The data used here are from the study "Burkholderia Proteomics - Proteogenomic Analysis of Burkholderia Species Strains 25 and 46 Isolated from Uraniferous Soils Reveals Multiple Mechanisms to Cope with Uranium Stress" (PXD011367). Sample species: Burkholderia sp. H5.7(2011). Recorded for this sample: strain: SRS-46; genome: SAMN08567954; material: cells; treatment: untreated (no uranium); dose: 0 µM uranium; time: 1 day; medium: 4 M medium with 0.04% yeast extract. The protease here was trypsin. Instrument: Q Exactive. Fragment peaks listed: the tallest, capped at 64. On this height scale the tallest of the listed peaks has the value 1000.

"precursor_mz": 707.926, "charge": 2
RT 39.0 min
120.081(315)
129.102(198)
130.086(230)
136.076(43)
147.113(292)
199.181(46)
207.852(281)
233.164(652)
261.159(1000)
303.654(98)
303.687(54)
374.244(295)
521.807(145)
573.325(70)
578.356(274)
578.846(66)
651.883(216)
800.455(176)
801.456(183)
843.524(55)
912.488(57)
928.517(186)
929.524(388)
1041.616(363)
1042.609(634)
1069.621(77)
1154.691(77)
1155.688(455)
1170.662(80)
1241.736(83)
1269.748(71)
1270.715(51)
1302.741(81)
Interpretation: IFILQARPETVK
ID confidence: 99%
Close rivals: nothing close
PTMs: none
Elemental formula: C66H111N17O17
Calculated monoisotopic mass: 1413.8344 Da
Bonds covered: 6 of 11
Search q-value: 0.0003
Precursor neutral mass: 1413.837 Da
Order not fixed by the main ion series: I1-F2, A6-R7, P8-V11
Peak labels: 261.159: b2, 233.164: a2, 1041.616: y9, 120.081: imm(F), 374.244: b3, 147.113: y1, 130.086: y1-NH3, 129.102: y1-H2O, 928.517: y8, 800.455: y7, 1154.691: y10, 573.325: y5